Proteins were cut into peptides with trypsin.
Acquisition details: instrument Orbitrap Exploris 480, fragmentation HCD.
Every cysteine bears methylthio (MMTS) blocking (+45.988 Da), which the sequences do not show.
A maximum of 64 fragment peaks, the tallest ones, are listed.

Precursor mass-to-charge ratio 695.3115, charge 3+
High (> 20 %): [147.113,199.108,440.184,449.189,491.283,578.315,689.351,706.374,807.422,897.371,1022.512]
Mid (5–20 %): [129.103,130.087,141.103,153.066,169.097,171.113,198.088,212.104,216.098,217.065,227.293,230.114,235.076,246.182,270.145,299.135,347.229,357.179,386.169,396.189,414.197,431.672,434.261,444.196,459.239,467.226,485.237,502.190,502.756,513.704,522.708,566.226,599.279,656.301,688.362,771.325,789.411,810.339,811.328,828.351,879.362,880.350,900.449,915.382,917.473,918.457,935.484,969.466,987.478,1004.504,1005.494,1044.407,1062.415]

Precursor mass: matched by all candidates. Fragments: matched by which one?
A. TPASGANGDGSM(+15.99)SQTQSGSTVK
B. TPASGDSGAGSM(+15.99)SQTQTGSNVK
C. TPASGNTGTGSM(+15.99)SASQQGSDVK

A fits best. Matched b and y ion counts: 21 for A, 6 for B and 6 for C.

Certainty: near certain
Peak assignments: y1-H2O = 129.103; y1-NH3 = 130.087; internal-PA-CO = 141.103; y1 = 147.113; internal-PA = 169.097; a2 = 171.113; internal-SQ-H2O = 198.088; b2 = 199.108; internal-QT-H2O = 212.104; internal-SQ = 216.098; internal-SM(+15.99)-H2O = 217.065; internal-QT = 230.114; internal-SM(+15.99) = 235.076; y2 = 246.182; b3 = 270.145; y3 = 347.229; b4 = 357.179; b5-H2O = 396.189; b5 = 414.197; y4 = 434.261; y9-H2O++ = 459.239; b6-H2O = 467.226; b6 = 485.237; y5 = 491.283; y10-H2O++ = 502.756; y6 = 578.315; b7 = 599.279; b8 = 656.301; y7-H2O = 688.362; y7-NH3 = 689.351; y7 = 706.374; b9 = 771.325; y8-H2O = 789.411; y8 = 807.422; b10-H2O = 810.339; b10-NH3 = 811.328; b10 = 828.351; b11-H2O = 897.371; b11 = 915.382; y9-H2O = 917.473; y9-NH3 = 918.457; y9 = 935.484; y10-H2O = 1004.504; y10-NH3 = 1005.494; y10 = 1022.512; b12-H2O = 1044.407; b12 = 1062.415